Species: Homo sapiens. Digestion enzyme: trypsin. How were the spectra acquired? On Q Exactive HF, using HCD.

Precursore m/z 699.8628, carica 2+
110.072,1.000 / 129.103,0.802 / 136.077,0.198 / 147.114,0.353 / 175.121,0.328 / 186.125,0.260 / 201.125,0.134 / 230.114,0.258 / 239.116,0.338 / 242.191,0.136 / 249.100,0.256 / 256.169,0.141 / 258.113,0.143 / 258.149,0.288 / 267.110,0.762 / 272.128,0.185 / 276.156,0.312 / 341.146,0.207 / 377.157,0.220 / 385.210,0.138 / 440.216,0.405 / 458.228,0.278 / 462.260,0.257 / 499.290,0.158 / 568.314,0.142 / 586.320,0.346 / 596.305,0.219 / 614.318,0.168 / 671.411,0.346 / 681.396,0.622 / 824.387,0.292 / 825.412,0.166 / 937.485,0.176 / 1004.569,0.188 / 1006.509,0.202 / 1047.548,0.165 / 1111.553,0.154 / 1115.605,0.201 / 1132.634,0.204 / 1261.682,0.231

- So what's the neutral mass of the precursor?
  Taking the proton mass 1.00728 off the m/z and then multiplying by 2 gives 1397.711 Da.

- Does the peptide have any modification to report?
  No.

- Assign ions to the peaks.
  imm. H at 110.072; y1-H2O at 129.103; y1 at 147.114; LS internal at 201.125; EQ-CO internal at 230.114; a2 at 239.116; b2-H2O at 249.100; EQ internal at 258.113; y2-H2O at 258.149; b2 at 267.110; y2 at 276.156; b3-H2O at 377.157; y4 at 462.260; b8 at 824.387; b9 at 937.485; y10 at 1004.569; b10-H2O at 1006.509; y11-NH3 at 1115.605; y11 at 1132.634; y12 at 1261.682

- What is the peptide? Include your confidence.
  HEQGLSTALSVEK [99%]